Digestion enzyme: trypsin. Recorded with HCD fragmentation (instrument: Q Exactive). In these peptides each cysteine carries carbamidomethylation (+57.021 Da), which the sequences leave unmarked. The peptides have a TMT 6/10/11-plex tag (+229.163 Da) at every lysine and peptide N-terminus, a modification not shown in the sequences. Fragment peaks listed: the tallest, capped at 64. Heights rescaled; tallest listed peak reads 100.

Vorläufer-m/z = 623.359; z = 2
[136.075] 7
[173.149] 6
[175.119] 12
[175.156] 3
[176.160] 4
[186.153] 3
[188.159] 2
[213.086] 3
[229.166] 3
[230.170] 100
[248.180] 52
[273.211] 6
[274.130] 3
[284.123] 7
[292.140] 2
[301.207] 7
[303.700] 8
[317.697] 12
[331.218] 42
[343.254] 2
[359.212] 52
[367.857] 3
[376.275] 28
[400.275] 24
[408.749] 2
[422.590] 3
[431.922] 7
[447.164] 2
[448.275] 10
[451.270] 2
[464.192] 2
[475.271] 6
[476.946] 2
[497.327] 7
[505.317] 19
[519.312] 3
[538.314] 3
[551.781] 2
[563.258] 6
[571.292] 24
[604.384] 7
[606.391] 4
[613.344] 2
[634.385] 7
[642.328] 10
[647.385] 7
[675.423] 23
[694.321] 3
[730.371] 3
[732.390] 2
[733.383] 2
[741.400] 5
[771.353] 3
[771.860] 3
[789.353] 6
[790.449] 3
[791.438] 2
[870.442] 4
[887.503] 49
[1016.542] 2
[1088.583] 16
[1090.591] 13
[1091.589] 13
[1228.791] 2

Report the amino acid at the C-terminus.
Lysine, written K.

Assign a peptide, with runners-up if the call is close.
EPDAVEK (prob. 99%)

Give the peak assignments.
376.275 is y1; 505.317 is y2; 604.384 is y3; 675.423 is y4; 790.449 is y5; 887.503 is y6; 359.212 is b1; 571.292 is b3; 642.328 is b4; 741.400 is b5; 870.442 is b6; 331.218 is a1; 284.123 is PDA internal; 230.170 is tag ion

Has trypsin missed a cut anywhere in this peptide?
Missed sites: 0.

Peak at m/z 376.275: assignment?
mz=376.275; ion=y1; description=the last residue (K), charge 1+

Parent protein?
Supervillin (SVIL, O95425), residues 142 to 148.

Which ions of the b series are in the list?
b1, b3, b4, b5 and b6.